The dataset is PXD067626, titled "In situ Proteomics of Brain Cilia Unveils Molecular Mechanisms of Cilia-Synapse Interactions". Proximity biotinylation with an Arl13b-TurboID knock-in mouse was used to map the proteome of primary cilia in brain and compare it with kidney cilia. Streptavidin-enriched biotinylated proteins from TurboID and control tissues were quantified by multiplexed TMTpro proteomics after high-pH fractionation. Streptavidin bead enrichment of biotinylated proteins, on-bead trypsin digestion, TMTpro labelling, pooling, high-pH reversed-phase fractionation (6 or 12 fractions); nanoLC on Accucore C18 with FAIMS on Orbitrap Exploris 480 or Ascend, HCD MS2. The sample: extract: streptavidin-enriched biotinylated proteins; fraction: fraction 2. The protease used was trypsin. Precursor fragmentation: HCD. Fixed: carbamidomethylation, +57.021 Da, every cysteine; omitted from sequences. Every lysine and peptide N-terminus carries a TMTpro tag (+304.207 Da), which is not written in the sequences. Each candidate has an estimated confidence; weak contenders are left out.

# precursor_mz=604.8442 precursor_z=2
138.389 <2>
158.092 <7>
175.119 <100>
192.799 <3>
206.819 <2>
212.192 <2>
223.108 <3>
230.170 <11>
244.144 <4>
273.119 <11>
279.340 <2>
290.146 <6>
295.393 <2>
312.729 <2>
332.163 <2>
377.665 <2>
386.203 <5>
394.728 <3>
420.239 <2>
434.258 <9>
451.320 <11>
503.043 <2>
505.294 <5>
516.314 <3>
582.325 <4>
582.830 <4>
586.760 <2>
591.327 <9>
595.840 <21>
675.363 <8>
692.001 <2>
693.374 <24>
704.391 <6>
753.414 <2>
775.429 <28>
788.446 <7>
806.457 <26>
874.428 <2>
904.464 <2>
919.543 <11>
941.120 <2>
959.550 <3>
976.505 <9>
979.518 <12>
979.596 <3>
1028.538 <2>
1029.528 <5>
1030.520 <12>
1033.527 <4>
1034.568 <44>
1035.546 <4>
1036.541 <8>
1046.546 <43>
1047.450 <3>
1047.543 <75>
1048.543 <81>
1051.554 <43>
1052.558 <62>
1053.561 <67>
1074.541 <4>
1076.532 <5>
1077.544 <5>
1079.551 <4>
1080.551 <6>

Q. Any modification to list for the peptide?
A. No, there is none to report.

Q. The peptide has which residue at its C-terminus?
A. The residue is arginine (R).

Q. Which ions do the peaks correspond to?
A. 175.119 (y(1) +R), 290.146 (y(2) +D), 516.314 (y(4) +LI), 704.391 (y(6) +ST), 775.429 (y(7) +A), 434.258 (b(1) +E), 505.294 (b(2) +A), 693.374 (b(4) +ST), 806.457 (b(5) +L), 919.543 (b(6) +I), 1034.568 (b(7) +D), 158.092 (y(1)-NH3), 273.119 (y(2)-NH3), 386.203 (y(3)-NH3), 675.363 (b(4)-H2O), 788.446 (b(5)-H2O), 595.840 (precursor-H2O²⁺)

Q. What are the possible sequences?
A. EASTLIDR (confident)

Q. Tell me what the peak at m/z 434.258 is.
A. At m/z 434.258: b(1), corresponding to the first residue (E), charge 1+.

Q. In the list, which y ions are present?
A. y1, y2, y4, y6 and y7.

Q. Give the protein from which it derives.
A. Band 4.1-like protein 2 (Epb41l2, O70318), residues 520 to 527.